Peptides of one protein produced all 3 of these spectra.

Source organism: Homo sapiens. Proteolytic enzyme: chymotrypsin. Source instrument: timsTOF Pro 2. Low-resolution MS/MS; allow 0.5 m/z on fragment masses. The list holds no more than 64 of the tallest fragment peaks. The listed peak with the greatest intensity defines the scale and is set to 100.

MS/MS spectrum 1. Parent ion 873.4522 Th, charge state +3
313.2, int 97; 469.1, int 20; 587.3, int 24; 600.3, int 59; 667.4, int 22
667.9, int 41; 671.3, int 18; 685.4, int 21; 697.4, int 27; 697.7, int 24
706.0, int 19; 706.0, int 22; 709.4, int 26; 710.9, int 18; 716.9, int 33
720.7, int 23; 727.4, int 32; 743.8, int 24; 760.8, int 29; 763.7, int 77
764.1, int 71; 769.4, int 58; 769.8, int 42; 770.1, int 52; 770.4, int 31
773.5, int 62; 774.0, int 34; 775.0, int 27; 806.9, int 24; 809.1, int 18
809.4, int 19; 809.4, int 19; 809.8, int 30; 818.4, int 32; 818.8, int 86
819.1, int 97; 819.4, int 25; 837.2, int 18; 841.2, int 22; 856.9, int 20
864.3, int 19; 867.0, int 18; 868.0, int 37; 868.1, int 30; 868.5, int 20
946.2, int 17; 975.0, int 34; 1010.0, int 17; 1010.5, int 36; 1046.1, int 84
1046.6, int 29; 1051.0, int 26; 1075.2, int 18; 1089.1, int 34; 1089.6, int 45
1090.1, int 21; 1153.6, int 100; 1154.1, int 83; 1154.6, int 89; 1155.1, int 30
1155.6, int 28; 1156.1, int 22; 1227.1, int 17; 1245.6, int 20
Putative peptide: KTAIGKAGYTDKVVIGMDVAASEFF
Probability: 0.99
Also possible: none close
Fragment annotation: [(313.2, "y2"), (600.3, "y5"), (667.4, "b13++"), (671.3, "y6"), (697.4, "b21+++"), (709.4, "b8-H2O"), (716.9, "b14++ or y20+++"), (727.4, "b8"), (769.8, "b23+++"), (770.4, "y7"), (773.5, "b15++ or y22+++"), (818.8, "b24+++"), (975.0, "y18++ or b19++"), (1010.0, "b20++"), (1046.1, "b21++"), (1089.1, "b22++"), (1153.6, "b23++"), (1227.1, "b24++"), (1245.6, "y24++")]

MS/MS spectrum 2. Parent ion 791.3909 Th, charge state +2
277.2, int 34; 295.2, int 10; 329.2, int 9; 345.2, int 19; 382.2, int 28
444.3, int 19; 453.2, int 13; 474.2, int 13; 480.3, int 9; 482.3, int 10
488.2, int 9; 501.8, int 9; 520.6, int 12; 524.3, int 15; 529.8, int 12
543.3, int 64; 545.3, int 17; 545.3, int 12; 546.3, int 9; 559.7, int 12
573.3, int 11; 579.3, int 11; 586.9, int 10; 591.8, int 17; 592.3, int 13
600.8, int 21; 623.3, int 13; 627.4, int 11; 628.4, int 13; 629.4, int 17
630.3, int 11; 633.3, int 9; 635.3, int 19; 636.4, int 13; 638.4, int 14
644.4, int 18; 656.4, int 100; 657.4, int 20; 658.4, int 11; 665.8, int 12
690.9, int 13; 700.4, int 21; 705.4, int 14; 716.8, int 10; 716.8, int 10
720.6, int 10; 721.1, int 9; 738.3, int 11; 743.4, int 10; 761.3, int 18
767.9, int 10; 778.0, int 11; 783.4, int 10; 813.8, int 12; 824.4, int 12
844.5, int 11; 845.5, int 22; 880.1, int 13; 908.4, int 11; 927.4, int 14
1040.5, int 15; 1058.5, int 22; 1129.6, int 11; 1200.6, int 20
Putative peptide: TDKVVIGMDVAASEF
Probability: 0.99
Also possible: none close
Fragment annotation: [(277.2, "y2-H2O"), (295.2, "y2"), (345.2, "b3"), (382.2, "y3"), (444.3, "b4"), (453.2, "y4"), (524.3, "y5"), (543.3, "b5"), (623.3, "y6"), (628.4, "a6"), (638.4, "b6-H2O"), (656.4, "b6"), (657.4, "b6 iso1"), (738.3, "y7"), (844.5, "b8"), (908.4, "y9-H2O"), (1058.5, "b10"), (1129.6, "b11"), (1200.6, "b12")]

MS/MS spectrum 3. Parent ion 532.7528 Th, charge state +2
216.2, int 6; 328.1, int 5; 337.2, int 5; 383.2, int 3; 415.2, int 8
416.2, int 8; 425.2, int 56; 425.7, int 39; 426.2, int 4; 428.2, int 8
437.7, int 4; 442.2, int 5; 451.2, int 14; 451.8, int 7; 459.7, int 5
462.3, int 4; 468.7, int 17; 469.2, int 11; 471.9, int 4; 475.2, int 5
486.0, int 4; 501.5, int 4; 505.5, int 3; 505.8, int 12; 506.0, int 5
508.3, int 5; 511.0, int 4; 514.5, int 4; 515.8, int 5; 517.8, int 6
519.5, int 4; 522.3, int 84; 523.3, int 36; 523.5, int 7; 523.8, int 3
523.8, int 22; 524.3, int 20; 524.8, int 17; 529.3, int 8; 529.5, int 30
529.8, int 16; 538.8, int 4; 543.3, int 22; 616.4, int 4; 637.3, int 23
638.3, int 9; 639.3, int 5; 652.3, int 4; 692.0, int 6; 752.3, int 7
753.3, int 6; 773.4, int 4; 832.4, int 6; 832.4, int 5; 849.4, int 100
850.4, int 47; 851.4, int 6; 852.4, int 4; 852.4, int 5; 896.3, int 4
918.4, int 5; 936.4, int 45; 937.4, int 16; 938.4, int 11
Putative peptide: KSPDDPSRY
Probability: 0.99
Also possible: none close
Fragment annotation: [(216.2, "b2"), (416.2, "y7-H2O++"), (425.2, "y3"), (428.2, "b4"), (468.7, "y8++"), (522.3, "y4"), (523.3, "y4 iso1"), (523.8, "precursor-H2O++"), (543.3, "b5"), (637.3, "y5"), (638.3, "y5 iso1"), (752.3, "y6"), (832.4, "y7-NH3"), (849.4, "y7"), (850.4, "y7 iso1"), (918.4, "y8-H2O"), (936.4, "y8"), (937.4, "y8 iso1")]

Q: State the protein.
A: Alpha-enolase (ENO1, P06733).

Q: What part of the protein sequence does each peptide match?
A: KTAIGKAGYTDKVVIGMDVAASEFF (228-252), TDKVVIGMDVAASEF (237-251), KSPDDPSRY (262-270).

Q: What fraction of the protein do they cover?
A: Coverage 8% (34/434 residues).